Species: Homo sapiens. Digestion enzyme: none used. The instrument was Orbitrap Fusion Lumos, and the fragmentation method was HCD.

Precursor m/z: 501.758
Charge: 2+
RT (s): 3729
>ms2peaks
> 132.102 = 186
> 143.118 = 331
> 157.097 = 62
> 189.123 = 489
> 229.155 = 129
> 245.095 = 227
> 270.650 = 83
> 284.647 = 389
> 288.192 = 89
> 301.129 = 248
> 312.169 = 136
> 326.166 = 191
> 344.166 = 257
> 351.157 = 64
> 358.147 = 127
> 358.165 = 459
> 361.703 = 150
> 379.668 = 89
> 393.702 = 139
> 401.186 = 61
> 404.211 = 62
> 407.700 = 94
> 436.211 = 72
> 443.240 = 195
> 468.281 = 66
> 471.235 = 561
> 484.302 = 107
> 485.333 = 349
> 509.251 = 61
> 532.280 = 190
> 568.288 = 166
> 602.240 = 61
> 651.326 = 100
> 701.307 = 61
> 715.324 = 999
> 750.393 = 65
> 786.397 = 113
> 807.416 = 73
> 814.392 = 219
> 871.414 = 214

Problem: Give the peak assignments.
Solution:
132.102 y1 +I
189.123 y2 +G
288.192 y3 +V
532.280 y5 +PM[Oxidation]
301.129 b2 +YH
358.147 b3 +G
471.235 b4 +I
568.288 b5 +P
284.647 b5(2+)
715.324 b6 +M[Oxidation]
358.165 b6(2+)
814.392 b7 +V
407.700 b7(2+)
871.414 b8 +G
436.211 b8(2+)
468.281 y5-CH4SO
651.326 b6-CH4SO
750.393 b7-CH4SO
807.416 b8-CH4SO
443.240 a4
786.397 a7
157.097 internal-VG
245.095 internal-PM[Oxidation]
344.166 internal-PM[Oxidation]V
401.186 internal-PM[Oxidation]VG

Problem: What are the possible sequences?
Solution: YHGIPM[Oxidation]VGI, confident, 99%

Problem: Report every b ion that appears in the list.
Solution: b2, b3, b4, b5, b6, b7 and b8.

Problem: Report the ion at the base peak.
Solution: Peak m/z 715.324 -> b6: the first 6 residues (YHGIPM), charge 1+.

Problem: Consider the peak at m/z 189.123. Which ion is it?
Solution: mz=189.123; ion=y2; description=the last 2 residues (GI), charge 1+